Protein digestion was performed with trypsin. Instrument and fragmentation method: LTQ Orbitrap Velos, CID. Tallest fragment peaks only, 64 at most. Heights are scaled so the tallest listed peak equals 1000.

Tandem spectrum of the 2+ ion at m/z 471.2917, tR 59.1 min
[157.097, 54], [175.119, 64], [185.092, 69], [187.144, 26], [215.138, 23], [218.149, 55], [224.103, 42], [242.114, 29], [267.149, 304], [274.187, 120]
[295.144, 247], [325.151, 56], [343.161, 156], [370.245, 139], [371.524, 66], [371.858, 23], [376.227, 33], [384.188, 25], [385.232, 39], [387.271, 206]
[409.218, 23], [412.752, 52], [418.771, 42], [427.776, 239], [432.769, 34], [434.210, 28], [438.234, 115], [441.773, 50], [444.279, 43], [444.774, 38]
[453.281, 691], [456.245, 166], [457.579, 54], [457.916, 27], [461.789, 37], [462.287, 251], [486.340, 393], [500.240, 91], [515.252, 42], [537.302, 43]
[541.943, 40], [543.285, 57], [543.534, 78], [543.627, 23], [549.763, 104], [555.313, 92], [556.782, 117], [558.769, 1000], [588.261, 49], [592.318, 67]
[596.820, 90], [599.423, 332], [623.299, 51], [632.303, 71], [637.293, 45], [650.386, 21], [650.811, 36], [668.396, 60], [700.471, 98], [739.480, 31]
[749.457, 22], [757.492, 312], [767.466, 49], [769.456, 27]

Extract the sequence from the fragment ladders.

Precursor m/z 471.2917 at 2+ works out to 940.569 Da neutral mass.

Beginning at water plus a proton (19.018), read the y ions from the C-terminus:
y1 175.119: +156.101 = R
y2 274.187: +99.068 = V
y3 387.271: +113.084 = L/I
y4 486.340: +99.069 = V
y5 599.423: +113.083 = L/I
y6 700.471: +101.048 = T
y7 757.492: +57.021 = G
Step from the last y ion to MH+: 184.08 = a gap that fits P + S (order open)

For the b series, read from the N-terminus and start from a proton (1.007):
b2 185.092: +184.085 = a gap that fits P + S (order open)
b3 242.114: +57.022 = G
b4 343.161: +101.047 = T
b5 456.245: +113.084 = L/I
b6 555.313: +99.068 = V
b7 668.396: +113.083 = L/I
b8 767.466: +99.070 = V
Taking water and the last b ion from MH+ leaves 156.10 = R

So far the sequence reads [184.085]GTLVLVR, with masses in place of the unread parts. L = Leu or Ile.

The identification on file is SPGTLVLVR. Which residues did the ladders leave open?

SP accounts for the 184.085 gap (calc. 184.085).
The whole peptide comes to 940.571 Da, against 940.569 measured.

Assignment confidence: 99%
Interpreted peaks: 486.34: y4, 599.42: y5, 757.49: y7, 462.29: precursor-H2O++, 427.78: y8++, 387.27: y3, 456.25: b5, 343.16: b4, 370.25: y3-NH3, 274.19: y2, 438.23: b5-H2O, 700.47: y6, 555.31: b6, 185.09: b2, 175.12: y1, 668.40: b7, 325.15: b4-H2O, 157.10: a2, 767.47: b8, 537.30: b6-H2O, 418.77: y8-H2O++, 224.10: b3-H2O, 739.48: y7-H2O, 242.11: b3, 187.14: int(TL-CO), 215.14: int(TL), 749.46: b8-H2O, 650.39: b7-H2O